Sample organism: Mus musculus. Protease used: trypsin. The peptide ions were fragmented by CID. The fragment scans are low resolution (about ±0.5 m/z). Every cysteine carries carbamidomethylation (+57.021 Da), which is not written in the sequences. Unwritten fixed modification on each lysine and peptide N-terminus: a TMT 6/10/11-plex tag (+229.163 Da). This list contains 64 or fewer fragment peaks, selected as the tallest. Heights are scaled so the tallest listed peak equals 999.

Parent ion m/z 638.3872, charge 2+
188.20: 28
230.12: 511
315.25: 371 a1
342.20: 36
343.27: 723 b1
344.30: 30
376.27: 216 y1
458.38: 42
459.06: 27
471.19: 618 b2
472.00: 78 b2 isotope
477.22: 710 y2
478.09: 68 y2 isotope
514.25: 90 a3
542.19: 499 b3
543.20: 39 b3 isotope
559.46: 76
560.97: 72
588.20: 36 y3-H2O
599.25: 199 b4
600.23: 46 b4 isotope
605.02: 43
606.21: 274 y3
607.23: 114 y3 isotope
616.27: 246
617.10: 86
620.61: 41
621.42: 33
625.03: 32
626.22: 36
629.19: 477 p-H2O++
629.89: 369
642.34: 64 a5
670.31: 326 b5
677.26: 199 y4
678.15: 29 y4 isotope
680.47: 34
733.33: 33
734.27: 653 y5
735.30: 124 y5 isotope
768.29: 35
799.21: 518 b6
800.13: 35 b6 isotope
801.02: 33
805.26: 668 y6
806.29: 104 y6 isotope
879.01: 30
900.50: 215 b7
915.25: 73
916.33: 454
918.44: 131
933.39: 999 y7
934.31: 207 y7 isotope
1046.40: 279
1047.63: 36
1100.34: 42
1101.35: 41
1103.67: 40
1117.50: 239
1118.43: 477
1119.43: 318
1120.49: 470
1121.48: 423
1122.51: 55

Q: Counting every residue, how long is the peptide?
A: Number of residues: 8.

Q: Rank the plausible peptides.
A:
* IQAGAETK - 0.99

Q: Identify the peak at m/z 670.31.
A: Peak at m/z 670.31, assigned b5: the first 5 residues (IQAGA), charge 1+.

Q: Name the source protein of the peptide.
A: Melanoma-associated antigen D1 (Maged2, Q9ER67), residues 531 to 538.

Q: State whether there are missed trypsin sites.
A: Count: 0.

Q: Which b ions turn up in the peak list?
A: b1, b2, b3, b4, b5, b6 and b7.